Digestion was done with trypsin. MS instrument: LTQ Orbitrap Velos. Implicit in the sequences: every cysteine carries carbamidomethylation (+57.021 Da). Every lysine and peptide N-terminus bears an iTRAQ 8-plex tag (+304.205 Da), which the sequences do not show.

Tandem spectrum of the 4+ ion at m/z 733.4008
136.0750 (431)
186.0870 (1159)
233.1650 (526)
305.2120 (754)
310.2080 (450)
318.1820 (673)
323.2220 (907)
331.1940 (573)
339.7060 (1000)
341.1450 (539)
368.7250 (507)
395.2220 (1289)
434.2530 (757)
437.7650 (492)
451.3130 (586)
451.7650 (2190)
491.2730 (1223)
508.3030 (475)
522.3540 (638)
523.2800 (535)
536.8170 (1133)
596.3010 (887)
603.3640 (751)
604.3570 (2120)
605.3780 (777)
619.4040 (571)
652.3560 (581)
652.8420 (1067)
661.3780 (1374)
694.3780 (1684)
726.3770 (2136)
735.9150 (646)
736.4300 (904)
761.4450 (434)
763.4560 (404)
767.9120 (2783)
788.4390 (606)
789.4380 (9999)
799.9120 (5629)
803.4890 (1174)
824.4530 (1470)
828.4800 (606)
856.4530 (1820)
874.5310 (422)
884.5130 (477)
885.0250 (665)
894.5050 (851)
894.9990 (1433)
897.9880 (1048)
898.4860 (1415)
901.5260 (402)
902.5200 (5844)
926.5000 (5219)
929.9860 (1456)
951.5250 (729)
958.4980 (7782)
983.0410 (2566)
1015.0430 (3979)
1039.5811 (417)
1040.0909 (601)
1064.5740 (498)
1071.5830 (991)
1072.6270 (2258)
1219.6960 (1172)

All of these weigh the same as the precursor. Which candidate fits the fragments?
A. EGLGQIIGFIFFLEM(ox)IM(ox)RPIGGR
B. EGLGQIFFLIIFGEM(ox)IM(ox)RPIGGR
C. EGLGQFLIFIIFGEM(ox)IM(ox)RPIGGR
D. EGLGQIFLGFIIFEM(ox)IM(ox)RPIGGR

EGLGQIIGFIFFLEM(ox)IM(ox)RPIGGR, labeled A.

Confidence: 99%
Labelled peaks: 186.09 is internal GQ; 305.21 is cleaved tag; 318.18 is internal IGF; 434.25 is b1; 491.27 is b2; 596.30 is y10++; 604.36 is b3; 652.84 is y11++; 661.38 is b4; 694.38 is y12-CH4SO++; 726.38 is y12++; 761.45 is a5; 767.91 is y13-CH4SO++; 789.44 is b5; 799.91 is y13++; 824.45 is y14-CH4SO++; 856.45 is y14++; 874.53 is a6; 884.51 is b6-H2O; 897.99 is y15-CH4SO++; 898.49 is y8-NH3; 902.52 is b6; 926.50 is y16-CH4SO++; 929.99 is y15++; 958.50 is y16++; 983.04 is y17-CH4SO++; 1015.04 is y17++; 1039.58 is y18-CH4SO++; 1040.09 is y18-CH4SO++ iso1; 1071.58 is y18++; 1072.63 is b8; 1219.70 is b9